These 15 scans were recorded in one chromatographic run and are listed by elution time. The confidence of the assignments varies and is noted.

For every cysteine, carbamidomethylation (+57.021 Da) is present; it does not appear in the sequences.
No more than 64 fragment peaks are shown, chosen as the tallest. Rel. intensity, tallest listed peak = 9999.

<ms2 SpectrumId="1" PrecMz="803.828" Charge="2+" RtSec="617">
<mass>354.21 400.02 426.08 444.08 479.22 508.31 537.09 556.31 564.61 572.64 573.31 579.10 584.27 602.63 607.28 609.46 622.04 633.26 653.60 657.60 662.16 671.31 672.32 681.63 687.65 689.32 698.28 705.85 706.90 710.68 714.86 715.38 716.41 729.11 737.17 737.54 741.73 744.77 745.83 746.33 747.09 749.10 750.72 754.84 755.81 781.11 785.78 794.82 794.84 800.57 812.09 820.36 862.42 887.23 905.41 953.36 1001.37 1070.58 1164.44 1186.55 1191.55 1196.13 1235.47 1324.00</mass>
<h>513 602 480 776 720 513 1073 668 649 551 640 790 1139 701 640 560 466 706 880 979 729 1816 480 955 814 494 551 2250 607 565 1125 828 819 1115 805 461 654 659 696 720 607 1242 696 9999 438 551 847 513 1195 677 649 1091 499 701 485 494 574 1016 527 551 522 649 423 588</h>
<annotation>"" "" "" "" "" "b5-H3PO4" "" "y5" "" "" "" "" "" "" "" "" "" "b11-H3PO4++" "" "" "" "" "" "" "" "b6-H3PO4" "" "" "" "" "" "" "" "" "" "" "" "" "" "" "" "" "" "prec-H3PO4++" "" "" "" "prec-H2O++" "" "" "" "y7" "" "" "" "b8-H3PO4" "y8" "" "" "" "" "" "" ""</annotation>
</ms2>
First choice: GRPS[Phospho]KT[Phospho]PS[Phospho]PSQPK, probability 60%
Observed mass: 1605.641 Da

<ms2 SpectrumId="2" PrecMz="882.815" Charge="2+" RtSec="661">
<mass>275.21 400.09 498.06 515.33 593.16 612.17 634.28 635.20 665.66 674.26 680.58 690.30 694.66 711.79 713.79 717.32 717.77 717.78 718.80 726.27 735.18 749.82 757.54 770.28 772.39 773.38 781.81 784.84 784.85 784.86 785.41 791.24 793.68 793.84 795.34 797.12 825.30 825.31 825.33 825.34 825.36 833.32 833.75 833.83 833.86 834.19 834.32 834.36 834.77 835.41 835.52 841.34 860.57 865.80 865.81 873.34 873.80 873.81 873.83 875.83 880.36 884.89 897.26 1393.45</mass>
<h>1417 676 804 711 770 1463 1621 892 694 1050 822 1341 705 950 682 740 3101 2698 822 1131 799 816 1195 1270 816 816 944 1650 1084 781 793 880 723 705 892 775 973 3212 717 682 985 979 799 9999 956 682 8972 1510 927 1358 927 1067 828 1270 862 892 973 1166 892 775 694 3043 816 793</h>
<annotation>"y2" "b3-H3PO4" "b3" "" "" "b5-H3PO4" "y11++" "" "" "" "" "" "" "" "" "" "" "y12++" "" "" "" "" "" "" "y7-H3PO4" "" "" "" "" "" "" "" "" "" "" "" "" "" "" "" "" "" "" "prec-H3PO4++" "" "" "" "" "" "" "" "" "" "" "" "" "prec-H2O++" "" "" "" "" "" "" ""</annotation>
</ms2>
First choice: S[Phospho]YS[Phospho]PDGKES[Phospho]PSDKK, probability 25%; else SY[Phospho]S[Phospho]PDGKES[Phospho]PSDKK, probability 20%; else S[Phospho]YS[Phospho]PDGKESPS[Phospho]DKK, probability 10%; else SY[Phospho]S[Phospho]PDGKESPS[Phospho]DKK, probability 5%
Observed mass: 1763.615 Da

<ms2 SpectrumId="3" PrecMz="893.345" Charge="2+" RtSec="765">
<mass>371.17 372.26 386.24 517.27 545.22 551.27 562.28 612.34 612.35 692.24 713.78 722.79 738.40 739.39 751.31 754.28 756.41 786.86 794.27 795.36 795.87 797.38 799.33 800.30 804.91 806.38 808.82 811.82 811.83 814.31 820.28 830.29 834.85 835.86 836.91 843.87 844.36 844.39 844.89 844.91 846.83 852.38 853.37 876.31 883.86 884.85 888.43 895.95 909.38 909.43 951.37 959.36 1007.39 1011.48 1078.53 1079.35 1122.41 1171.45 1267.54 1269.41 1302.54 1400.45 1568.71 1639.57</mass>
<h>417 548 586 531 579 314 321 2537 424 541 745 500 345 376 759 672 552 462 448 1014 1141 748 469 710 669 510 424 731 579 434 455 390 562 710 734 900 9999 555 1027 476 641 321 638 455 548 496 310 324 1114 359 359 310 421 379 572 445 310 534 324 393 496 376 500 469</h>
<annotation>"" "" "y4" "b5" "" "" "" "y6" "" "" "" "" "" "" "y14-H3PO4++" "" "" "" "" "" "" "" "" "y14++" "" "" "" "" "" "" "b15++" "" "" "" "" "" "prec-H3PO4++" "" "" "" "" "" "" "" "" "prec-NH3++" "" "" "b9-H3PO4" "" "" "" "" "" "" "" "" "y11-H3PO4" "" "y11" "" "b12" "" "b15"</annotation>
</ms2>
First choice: VSSSRS[Phospho]VS[Phospho]GS[Phospho]PEPAAK, probability 50%
Observed mass: 1784.675 Da

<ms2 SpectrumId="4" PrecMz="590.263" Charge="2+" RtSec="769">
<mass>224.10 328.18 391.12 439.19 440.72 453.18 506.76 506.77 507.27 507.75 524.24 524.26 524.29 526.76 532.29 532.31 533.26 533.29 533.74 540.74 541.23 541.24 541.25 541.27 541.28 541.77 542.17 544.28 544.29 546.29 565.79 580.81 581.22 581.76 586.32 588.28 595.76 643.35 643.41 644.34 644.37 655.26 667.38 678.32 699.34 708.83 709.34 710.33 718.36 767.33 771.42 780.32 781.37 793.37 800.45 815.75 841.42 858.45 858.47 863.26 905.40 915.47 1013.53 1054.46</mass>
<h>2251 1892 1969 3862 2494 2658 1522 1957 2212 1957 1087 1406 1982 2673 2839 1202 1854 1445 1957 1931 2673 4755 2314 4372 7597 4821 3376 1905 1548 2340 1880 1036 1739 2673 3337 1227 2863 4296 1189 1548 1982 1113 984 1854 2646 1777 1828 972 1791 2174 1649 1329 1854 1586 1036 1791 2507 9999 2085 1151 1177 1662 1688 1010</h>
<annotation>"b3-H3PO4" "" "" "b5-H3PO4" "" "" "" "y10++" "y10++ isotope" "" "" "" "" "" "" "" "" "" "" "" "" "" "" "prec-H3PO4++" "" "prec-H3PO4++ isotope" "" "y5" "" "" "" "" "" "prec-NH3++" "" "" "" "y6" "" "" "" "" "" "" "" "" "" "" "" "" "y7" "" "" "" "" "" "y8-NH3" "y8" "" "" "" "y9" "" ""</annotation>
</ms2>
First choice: S[Phospho]PGSQVASNPR, probability 99%
From protein: 5'-3' exoribonuclease 2 (XRN2, Q9H0D6); Observed mass: 1178.511 Da

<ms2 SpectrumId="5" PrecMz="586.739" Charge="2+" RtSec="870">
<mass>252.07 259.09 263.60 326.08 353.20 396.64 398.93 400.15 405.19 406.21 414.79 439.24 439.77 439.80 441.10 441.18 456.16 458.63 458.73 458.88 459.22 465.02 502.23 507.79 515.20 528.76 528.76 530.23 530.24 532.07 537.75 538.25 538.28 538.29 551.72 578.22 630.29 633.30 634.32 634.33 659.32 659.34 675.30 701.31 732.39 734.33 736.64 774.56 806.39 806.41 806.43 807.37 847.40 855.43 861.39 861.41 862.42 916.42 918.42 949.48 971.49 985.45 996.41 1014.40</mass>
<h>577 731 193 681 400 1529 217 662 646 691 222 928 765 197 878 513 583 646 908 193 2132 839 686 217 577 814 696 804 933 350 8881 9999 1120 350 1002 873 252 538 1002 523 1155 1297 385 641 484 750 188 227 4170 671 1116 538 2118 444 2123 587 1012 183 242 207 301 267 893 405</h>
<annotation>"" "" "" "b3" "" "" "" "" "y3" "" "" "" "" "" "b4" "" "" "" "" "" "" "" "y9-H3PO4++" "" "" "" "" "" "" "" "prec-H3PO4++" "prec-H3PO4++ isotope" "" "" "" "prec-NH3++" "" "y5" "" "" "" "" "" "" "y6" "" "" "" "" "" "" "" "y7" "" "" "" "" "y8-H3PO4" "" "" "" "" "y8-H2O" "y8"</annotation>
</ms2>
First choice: ASS[Phospho]DVEVEEK, probability 60%; else AS[Phospho]SDVEVEEK, probability 10%
Observed mass: 1171.463 Da

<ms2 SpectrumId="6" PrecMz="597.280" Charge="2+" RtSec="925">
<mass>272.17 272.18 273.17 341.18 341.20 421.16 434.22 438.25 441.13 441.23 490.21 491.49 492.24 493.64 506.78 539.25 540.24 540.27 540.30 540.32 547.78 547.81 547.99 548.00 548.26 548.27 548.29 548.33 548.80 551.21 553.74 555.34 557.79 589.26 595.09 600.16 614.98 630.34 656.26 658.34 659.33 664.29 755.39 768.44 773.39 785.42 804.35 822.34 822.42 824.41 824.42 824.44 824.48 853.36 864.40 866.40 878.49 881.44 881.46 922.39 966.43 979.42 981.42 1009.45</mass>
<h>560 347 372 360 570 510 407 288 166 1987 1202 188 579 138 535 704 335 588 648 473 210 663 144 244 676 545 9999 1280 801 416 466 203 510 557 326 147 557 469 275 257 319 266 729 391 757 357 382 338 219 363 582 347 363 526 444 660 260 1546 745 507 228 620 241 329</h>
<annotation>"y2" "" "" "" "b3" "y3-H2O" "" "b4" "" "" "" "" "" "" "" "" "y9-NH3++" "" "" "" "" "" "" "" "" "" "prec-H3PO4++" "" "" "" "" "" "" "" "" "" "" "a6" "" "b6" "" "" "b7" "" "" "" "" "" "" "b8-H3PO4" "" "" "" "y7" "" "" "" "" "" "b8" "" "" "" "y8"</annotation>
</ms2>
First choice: PSRPGYPS[Phospho]PR, probability 95%
From protein: Focal adhesion kinase 1 (PTK2, Q05397); Observed mass: 1192.545 Da

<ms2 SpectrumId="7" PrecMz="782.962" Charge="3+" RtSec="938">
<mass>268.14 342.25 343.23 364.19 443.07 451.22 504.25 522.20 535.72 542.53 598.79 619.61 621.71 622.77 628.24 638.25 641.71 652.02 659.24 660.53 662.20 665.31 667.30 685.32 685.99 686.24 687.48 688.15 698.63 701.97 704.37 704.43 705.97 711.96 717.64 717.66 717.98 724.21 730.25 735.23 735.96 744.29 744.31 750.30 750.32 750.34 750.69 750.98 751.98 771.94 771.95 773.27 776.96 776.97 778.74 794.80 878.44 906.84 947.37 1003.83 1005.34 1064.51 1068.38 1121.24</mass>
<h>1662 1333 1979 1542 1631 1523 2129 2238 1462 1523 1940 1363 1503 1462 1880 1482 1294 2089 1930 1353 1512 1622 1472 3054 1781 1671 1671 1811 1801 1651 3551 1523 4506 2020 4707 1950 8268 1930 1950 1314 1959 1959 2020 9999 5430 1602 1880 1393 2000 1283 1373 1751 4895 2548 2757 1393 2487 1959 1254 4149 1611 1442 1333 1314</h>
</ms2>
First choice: no confident match
Observed mass: 2345.864 Da

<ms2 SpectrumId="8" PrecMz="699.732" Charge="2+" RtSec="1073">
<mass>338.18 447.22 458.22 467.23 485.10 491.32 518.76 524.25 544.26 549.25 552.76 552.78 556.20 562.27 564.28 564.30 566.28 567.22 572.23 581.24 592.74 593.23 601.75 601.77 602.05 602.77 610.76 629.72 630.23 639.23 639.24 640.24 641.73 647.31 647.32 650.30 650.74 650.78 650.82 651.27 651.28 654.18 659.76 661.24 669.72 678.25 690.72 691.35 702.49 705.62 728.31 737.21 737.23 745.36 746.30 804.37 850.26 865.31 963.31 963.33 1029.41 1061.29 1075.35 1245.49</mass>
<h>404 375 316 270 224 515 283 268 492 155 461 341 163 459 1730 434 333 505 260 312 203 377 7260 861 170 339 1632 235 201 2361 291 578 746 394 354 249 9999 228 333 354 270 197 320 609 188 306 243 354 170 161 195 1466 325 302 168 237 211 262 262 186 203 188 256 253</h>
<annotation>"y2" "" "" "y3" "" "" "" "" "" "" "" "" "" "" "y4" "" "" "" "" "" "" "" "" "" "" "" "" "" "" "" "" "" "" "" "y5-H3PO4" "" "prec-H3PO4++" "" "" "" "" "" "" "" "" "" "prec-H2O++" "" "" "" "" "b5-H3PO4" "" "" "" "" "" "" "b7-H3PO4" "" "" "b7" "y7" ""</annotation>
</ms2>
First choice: S[Phospho]RSY[Phospho]T[Phospho]PEYR, probability 35%; else S[Phospho]RS[Phospho]YT[Phospho]PEYR, probability 15%
Observed mass: 1397.449 Da

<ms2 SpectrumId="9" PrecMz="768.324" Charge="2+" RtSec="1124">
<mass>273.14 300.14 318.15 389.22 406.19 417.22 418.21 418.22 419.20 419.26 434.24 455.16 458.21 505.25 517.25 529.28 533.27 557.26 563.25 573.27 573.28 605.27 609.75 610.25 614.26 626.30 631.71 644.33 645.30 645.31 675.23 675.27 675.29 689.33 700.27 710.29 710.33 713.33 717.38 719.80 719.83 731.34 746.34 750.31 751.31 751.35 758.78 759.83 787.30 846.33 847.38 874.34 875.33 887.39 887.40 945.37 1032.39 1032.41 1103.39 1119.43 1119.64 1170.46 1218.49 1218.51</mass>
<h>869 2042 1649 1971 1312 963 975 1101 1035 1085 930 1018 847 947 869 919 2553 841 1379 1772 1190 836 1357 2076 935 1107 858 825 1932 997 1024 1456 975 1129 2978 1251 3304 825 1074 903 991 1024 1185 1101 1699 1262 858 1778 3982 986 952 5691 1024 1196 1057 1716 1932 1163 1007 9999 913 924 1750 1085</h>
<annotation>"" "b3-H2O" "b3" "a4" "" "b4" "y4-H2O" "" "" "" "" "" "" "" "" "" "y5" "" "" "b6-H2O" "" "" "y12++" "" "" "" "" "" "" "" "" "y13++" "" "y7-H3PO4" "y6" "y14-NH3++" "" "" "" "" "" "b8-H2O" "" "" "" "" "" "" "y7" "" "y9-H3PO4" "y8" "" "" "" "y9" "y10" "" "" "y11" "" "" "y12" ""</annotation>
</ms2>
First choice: VSMVSSASSS[Phospho]PSSSR, probability 85%
From protein: DNA-binding protein SATB2 (SATB2, Q9UPW6); Observed mass: 1534.633 Da

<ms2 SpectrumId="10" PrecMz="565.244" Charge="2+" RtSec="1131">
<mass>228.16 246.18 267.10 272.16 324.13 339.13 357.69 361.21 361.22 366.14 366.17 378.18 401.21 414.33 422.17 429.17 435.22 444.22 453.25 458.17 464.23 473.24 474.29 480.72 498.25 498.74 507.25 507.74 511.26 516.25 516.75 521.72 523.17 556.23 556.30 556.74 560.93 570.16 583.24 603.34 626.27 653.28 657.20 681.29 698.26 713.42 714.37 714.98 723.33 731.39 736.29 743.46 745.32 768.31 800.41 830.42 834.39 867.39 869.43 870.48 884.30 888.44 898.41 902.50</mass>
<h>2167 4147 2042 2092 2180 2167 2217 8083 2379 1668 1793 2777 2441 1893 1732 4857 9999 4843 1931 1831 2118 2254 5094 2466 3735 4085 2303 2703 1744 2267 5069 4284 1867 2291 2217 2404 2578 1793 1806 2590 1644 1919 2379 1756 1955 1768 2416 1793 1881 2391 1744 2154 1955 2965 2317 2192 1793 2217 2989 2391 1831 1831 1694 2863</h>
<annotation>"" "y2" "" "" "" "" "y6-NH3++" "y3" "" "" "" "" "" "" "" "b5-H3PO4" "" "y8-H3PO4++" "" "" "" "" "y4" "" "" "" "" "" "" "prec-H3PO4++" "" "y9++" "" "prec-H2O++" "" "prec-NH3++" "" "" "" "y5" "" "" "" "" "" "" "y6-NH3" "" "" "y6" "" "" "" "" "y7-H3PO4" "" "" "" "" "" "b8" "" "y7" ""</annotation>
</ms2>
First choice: SGSS[Phospho]QELDVK, probability 80%; else SGS[Phospho]SQELDVK, probability 15%
From protein: Serine/arginine repetitive matrix protein 2 (SRRM2, Q9UQ35); Observed mass: 1128.473 Da

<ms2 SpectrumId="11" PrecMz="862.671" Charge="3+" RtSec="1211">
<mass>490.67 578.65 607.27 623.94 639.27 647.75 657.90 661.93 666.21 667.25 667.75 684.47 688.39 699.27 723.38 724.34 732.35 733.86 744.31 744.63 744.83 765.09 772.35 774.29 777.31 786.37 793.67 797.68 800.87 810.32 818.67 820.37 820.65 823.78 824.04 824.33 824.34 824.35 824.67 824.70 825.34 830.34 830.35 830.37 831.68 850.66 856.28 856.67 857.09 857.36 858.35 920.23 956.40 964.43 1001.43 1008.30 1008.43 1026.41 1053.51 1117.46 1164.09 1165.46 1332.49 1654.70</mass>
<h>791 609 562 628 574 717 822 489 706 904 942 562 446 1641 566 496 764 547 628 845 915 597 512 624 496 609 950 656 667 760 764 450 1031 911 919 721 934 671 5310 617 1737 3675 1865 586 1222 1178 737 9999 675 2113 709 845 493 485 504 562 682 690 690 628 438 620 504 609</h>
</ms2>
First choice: no confident match
Observed mass: 2584.991 Da

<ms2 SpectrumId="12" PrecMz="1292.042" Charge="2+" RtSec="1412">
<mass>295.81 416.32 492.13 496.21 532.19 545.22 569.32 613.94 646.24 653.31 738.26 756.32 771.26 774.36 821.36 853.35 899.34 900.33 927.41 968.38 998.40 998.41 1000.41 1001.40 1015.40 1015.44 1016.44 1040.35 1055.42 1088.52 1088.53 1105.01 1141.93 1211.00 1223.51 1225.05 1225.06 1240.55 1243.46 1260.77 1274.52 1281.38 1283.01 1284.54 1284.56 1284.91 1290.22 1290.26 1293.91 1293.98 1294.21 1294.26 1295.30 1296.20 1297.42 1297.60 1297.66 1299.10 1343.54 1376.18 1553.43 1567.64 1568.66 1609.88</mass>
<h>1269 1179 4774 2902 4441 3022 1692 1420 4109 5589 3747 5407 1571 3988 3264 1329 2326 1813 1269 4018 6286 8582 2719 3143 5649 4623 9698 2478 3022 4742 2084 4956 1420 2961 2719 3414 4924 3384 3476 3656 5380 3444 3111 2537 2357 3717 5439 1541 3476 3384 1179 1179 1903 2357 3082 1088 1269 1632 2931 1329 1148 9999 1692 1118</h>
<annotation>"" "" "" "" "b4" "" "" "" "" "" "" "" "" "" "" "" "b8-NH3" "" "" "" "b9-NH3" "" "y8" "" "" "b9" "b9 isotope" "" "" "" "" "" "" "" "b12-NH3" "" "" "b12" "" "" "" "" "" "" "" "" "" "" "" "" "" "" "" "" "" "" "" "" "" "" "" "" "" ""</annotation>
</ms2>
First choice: QENCGAQQVPAGPGTST[Phospho]PPSS[Phospho]PVR picked at isotope +1, probability 30%; else QENCGAQQVPAGPGTST[Phospho]PPS[Phospho]SPVR picked at isotope +1, probability 10%; else QENCGAQQVPAGPGTSTPPS[Phospho]S[Phospho]PVR picked at isotope +1, probability 5%
Observed mass: 2582.069 Da (M+1 peak)

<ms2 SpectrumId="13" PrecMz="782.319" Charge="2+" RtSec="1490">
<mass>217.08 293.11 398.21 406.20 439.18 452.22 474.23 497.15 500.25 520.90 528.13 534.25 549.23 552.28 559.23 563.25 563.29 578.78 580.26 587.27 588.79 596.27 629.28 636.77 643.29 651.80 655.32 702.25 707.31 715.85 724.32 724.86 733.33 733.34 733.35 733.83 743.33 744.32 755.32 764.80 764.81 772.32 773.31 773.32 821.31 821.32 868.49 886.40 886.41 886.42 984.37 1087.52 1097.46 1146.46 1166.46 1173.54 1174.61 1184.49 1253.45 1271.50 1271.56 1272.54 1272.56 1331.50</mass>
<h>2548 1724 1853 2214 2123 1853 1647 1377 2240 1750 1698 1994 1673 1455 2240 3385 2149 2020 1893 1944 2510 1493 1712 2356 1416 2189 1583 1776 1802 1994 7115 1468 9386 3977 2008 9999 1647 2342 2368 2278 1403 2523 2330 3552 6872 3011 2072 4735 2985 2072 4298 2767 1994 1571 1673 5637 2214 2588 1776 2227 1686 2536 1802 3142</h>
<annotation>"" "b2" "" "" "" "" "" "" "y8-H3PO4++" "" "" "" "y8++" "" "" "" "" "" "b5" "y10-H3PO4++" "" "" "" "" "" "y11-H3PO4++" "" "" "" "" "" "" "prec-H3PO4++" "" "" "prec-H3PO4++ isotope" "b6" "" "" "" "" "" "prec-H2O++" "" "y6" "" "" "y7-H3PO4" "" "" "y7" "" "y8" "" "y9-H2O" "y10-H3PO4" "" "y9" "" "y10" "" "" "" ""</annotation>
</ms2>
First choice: YESSLYSQEYS[Phospho]K, probability 90%; else YESSLYS[Phospho]QEYSK, probability 10%
From protein: Microtubule-associated protein 1B (MAP1B, P46821); Observed mass: 1562.623 Da

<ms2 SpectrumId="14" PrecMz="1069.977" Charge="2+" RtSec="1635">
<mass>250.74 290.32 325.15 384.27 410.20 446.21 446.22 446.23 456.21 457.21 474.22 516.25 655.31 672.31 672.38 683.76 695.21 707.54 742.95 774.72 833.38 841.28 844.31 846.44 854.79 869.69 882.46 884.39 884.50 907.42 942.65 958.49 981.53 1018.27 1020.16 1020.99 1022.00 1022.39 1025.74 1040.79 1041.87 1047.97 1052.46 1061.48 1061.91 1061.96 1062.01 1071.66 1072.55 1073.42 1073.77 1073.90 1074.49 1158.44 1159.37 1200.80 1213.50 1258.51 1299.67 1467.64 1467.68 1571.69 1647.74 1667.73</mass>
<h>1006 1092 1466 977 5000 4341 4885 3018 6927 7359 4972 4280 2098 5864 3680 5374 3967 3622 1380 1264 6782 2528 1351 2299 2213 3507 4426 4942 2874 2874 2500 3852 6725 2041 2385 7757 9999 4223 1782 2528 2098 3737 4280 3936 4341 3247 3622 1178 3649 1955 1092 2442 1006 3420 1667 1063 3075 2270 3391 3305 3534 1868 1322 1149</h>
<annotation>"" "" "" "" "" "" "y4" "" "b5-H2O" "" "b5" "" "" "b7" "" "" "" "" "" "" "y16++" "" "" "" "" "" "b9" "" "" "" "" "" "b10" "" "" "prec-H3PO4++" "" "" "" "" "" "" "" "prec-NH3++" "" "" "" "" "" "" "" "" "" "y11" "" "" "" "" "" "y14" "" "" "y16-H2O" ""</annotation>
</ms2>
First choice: PSSTTPTPLVSETGGNS[Phospho]PSDK, probability 55%
Observed mass: 2137.939 Da

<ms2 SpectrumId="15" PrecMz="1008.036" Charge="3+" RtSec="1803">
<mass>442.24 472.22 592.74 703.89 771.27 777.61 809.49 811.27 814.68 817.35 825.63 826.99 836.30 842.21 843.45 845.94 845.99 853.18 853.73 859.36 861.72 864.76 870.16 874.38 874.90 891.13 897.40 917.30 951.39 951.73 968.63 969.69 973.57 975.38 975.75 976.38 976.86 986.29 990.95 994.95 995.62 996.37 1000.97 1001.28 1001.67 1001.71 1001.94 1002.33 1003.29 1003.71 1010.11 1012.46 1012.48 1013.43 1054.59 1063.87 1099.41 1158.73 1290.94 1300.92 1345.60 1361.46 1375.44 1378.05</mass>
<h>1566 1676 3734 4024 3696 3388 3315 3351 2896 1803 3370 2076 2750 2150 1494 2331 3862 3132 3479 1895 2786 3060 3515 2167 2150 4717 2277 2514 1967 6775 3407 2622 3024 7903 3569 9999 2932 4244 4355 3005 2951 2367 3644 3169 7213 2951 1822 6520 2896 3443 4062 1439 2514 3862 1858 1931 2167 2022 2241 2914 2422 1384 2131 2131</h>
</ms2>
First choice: no peptide assigned
Observed mass: 3021.086 Da

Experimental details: The origin of the sample is Homo sapiens. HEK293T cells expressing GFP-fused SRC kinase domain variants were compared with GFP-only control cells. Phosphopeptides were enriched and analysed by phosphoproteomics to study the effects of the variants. Conditions of this sample: strain: HEK293T; material: cell lysate; extract: TiO2 phosphopeptide enrichment; genotype: GFP only (control). Cleaved with trypsin.